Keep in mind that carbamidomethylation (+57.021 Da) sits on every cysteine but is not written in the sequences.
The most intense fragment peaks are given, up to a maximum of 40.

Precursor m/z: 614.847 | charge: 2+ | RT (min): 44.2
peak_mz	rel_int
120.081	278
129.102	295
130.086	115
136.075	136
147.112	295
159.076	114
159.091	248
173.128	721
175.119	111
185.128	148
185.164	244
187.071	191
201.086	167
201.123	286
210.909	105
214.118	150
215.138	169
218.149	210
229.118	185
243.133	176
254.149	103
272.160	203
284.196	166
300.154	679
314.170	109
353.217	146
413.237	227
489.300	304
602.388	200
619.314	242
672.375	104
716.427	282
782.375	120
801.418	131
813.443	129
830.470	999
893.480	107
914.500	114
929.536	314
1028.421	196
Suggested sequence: ADLVNNLGTIAK, 99%
Theoretical neutral mass: 1227.6823 Da | Cleavages seen: 8 of 11 | From protein: Heat shock protein HSP 90-alpha-like (LOC116301725, A0A6P8IJR4) | Location: 100-111 | Observed mass: 1227.679 Da | Order not shown by the fragments: A1-D2, G8-I10
What each peak is: y(1) at 147.112, y(2) at 218.149, y(5) at 489.300, y(6) at 602.388, y(7) at 716.427, y(8) at 830.470, y(9) at 929.536, b(2) at 187.071, b(3) at 300.154, y(1)-18 at 129.102, y(1)-17 at 130.086, y(2)-17 at 201.123, y(8)-17 at 813.443, a(2) at 159.076, a(3) at 272.160, IA internal at 185.128, VN internal at 214.118, TI internal at 215.138, DL internal at 229.118

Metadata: Sample: Actinia fragacea. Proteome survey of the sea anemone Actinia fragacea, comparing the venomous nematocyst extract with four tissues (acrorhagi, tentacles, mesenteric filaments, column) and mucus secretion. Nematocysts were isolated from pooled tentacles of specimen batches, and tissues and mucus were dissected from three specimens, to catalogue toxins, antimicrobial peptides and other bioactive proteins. The sample: extract: SDT buffer protein extract, trypsin digest. Proteins were subjected to digestion with trypsin. Instrument used: Q Exactive HF. Fragmentation used: HCD.